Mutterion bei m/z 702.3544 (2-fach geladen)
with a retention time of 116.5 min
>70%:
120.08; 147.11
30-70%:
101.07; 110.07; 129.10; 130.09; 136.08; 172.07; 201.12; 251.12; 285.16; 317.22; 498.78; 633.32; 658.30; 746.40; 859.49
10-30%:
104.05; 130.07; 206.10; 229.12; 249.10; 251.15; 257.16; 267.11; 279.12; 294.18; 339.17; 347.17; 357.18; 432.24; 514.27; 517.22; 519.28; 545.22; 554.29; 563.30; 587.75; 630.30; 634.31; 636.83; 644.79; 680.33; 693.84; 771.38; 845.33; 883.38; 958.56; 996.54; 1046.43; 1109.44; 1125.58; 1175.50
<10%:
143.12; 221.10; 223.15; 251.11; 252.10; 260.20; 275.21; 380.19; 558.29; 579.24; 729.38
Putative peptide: MFEHLINSN(+0.98)GIK (secure, 99%)
PTMs: deamidation on N9
Elemental formula: C62H98N16O19S
Precursor mass error: +2.0 ppm
Matched intensity: 65%
Backbone bonds with an ion: 11 of 11
Organism: Homo sapiens
Observed mass: 1402.694 Da
Order not shown by the fragments: none
Annotated peaks: {"104.05": "M immonium", "110.07": "H immonium", "120.08": "F immonium", "129.10": "y1-H2O", "130.09": "y1-NH3", "147.11": "y1", "223.15": "internal HL-CO", "249.10": "internal EH-H2O", "251.12": "a2", "251.15": "internal HL", "260.20": "y2", "267.11": "internal EH", "279.12": "b2", "317.22": "y3", "380.19": "internal EHL", "432.24": "y4", "498.78": "y9++", "517.22": "a4", "519.28": "y5", "545.22": "b4", "554.29": "y10-H2O++", "563.30": "y10++", "630.30": "a5", "633.32": "y6", "636.83": "y11++", "658.30": "b5", "693.84": "prec-NH3++", "729.38": "y7-NH3", "746.40": "y7", "771.38": "b6", "859.49": "y8", "996.54": "y9", "1125.58": "y10"}

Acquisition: Derived from Homo sapiens. Conditions of this sample: material: peripheral blood mononuclear cell nuclear extract; treatment: none (nuclear proteome); extract: nuclear extract, FASP digest; method: label-free, SAX fractionation; fraction: SAX pH 6. For these spectra the fragmentation method was HCD.